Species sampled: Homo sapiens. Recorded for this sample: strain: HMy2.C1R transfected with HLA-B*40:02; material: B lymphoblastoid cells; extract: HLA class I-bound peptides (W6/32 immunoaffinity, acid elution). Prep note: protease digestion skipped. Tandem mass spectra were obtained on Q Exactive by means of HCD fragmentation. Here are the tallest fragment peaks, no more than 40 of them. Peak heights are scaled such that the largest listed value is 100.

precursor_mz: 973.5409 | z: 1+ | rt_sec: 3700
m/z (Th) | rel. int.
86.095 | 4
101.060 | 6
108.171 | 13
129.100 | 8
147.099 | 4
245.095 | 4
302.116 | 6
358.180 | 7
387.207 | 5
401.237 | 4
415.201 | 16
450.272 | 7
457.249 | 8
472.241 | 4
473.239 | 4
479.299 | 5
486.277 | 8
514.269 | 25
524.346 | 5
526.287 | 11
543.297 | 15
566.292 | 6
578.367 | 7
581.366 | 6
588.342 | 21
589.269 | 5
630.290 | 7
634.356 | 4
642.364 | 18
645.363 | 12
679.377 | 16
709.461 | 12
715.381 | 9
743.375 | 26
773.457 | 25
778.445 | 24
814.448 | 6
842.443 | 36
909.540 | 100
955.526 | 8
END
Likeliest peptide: AEKGPM(+15.99)IVL
Certainty: almost certain, 99%
Precursor error: +2.3 ppm
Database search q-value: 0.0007
From protein: Cell division control protein 6 homolog (CDC6, Q99741)
Position in protein: 273-281
Taxon: Homo sapiens
Residues the ladder does not order: A1-E2, P5-M6
Annotated peaks: 588.342 y5; 645.363 y6; 773.457 y7; 630.290 b6; 743.375 b7; 842.443 b8; 524.346 y5-CH4SO; 581.366 y6-CH4SO; 709.461 y7-CH4SO; 566.292 b6-CH4SO; 679.377 b7-CH4SO; 778.445 b8-CH4SO; 715.381 a7; 814.448 a8; 909.540 precursor-CH4SO; 955.526 precursor-H2O; 302.116 internal-GPM(+15.99); 358.180 internal-PM(+15.99)I; 415.201 internal-GPM(+15.99)I; 457.249 internal-PM(+15.99)IV; 86.095 imm. L/I